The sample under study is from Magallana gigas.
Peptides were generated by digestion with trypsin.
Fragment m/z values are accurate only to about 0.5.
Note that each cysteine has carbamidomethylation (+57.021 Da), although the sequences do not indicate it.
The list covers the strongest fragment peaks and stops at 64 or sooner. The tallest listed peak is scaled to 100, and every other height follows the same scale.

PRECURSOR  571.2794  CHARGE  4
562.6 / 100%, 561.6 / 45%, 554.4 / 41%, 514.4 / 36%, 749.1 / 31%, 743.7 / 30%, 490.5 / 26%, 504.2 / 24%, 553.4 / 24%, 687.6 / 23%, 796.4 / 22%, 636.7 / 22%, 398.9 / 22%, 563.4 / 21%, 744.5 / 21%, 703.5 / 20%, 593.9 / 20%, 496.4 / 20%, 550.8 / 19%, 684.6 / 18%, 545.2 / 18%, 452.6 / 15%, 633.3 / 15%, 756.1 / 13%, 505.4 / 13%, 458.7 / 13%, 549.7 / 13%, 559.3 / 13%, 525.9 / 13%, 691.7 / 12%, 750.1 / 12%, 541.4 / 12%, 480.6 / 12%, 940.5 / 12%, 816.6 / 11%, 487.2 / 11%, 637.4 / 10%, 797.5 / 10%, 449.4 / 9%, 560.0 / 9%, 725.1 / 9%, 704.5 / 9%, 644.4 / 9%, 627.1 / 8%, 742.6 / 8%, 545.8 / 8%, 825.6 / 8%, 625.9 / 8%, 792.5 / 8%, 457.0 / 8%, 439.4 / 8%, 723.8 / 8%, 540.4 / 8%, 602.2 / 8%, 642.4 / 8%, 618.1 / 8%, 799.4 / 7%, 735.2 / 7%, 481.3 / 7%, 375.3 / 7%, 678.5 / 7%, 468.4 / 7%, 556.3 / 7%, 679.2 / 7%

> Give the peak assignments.
y3 at 375.3, y4 at 504.2, y9(2+) at 562.6, y5 at 633.3, b5 at 642.4, b11-H2O(2+) at 678.5, b11(2+) at 687.6, b12(2+) at 743.7, y6 at 796.4, y6 13C at 797.5, b13(2+) at 825.6

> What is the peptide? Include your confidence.
* NHKDFDKCNITIYEEVTR, probability 98%